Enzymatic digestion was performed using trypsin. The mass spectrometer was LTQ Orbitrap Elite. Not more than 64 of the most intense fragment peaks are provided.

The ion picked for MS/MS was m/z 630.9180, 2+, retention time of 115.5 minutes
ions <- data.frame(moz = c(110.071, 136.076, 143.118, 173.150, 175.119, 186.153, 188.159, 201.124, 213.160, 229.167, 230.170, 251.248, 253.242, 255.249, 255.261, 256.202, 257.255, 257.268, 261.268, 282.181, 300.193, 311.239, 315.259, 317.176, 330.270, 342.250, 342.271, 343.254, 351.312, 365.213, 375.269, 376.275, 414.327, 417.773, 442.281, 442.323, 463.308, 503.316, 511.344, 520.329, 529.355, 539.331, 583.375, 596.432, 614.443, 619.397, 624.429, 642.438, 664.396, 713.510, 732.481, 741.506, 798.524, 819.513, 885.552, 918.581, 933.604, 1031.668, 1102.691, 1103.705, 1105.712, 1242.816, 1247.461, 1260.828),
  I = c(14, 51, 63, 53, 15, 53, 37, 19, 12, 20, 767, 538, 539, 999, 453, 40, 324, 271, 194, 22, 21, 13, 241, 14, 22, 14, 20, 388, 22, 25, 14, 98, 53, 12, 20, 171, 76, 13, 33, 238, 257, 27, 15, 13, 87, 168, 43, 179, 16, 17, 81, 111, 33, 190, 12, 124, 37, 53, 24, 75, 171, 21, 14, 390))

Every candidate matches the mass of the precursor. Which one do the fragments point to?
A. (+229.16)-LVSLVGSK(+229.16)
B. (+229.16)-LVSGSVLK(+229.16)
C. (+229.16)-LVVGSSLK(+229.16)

A, sequence (+229.16)-LVSLVGSK(+229.16).

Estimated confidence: 0.99
Annotation:
mz,ion
230.17,intact tag
282.18,int. VSL-H2O
300.19,int. VSL
315.26,a1
343.25,b1
376.28,y1
414.33,a2
442.32,b2
463.31,y2
511.34,b3-H2O
520.33,y3
529.36,b3
614.44,a4
619.40,y4
624.43,b4-H2O
642.44,b4
713.51,a5
732.48,y5
741.51,b5
798.52,b6
819.51,y6
885.55,b7
918.58,y7
1260.83,p